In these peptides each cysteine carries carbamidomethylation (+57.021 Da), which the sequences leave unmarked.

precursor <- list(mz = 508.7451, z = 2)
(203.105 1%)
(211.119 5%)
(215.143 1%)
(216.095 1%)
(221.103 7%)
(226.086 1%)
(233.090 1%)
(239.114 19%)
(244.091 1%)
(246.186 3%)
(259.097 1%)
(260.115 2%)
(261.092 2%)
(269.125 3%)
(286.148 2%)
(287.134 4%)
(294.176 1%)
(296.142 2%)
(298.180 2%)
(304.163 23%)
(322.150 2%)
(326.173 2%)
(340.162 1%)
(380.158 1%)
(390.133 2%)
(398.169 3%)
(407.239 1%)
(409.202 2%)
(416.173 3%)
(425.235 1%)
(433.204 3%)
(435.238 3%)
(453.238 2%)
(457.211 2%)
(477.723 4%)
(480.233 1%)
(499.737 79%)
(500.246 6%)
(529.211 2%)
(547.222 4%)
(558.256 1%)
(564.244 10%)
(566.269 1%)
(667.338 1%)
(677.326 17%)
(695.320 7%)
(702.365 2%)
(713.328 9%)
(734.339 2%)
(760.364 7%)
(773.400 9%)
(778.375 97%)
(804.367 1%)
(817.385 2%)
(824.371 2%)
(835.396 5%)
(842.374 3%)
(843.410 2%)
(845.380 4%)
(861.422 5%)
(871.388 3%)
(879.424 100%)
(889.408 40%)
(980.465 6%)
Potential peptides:
1) HTTIMEER | 99%
Molecular formula: C41H69N13O15S
Calculated mass: 1015.4757 Da
Matched intensity: 75%
Bond coverage: 7 of 7
Fragment ions: 211.119 is a2 | 221.103 is b2-H2O | 239.114 is b2 | 261.092 is int. ME | 286.148 is y2-H2O | 287.134 is y2-NH3 | 304.163 is y2 | 322.150 is b3-H2O | 340.162 is b3 | 390.133 is int. MEE | 416.173 is y3-NH3 | 433.204 is y3 | 435.238 is b4-H2O | 499.737 is precursor-H2O^2+ | 547.222 is y4-NH3 | 564.244 is y4 | 566.269 is b5-H2O | 677.326 is y5 | 695.320 is b6-H2O | 713.328 is b6 | 760.364 is y6-H2O | 778.375 is y6 | 842.374 is b7 | 879.424 is y7

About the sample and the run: Organism(s): Oncorhynchus mykiss. Sample conditions: material: posterior intestinal mucosa; treatment: Yersinia ruckeri biotype 1 (CSF007-82) bath exposure; time: 3 days post exposure; extract: FASP tryptic digest. Peptides were generated by digestion with trypsin. MS/MS acquired on TripleTOF 5600.